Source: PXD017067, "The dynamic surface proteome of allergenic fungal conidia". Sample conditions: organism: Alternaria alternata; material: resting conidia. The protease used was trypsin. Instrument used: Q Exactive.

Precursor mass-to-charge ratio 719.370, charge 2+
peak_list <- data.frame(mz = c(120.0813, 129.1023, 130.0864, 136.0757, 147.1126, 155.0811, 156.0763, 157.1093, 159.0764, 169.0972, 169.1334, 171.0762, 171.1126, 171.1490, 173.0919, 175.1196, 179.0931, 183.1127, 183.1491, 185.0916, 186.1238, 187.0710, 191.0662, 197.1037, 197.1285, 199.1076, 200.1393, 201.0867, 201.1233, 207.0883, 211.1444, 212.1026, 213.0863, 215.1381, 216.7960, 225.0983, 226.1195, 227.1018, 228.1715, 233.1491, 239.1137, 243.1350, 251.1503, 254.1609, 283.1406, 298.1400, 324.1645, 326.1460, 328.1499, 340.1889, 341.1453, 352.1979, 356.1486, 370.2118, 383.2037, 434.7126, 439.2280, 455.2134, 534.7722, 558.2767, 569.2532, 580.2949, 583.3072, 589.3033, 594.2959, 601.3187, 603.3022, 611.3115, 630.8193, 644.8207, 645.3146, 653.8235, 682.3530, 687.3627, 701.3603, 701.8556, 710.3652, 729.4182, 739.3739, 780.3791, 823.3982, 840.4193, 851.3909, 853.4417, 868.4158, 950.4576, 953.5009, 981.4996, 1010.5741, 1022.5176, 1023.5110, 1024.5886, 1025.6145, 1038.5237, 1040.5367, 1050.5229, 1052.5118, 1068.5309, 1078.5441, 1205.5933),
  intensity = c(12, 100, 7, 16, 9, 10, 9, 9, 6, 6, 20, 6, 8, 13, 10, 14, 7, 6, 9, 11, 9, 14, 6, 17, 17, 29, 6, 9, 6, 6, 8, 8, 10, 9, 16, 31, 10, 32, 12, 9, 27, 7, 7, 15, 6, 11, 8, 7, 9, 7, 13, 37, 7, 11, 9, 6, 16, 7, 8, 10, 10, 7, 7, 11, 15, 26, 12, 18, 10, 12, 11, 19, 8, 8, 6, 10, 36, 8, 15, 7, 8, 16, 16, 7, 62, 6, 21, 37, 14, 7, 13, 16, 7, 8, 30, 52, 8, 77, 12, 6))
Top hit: RPEVEQELSHTL
Conf.: secure, 99%
Modified residues: none | Molecular formula: C61H100N18O22 | Theoretical neutral mass: 1436.7260 Da | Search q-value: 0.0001 | Peptide ends: one end was not made by the enzyme | Stretches of unproven order: R1-P2, V4-E5
Ions assigned:
y2-H2O 215.1381
y2 233.1491
b2 254.1609
int SHT 326.1460
y3-H2O 352.1979
y3 370.2118
b3 383.2037
b7^2+ 434.7126
y4-H2O 439.2280
int PEVE 455.2134
b9^2+ 534.7722
b10^2+ 603.3022
b5 611.3115
b11-H2O^2+ 644.8207
b11-NH3^2+ 645.3146
b11^2+ 653.8235
precursor-H2O^2+ 710.3652
b6 739.3739
a7 840.4193
b7-NH3 851.3909
b7 868.4158
a8 953.5009
b8 981.4996
a9 1040.5367
b9-H2O 1050.5229
b9 1068.5309
b10 1205.5933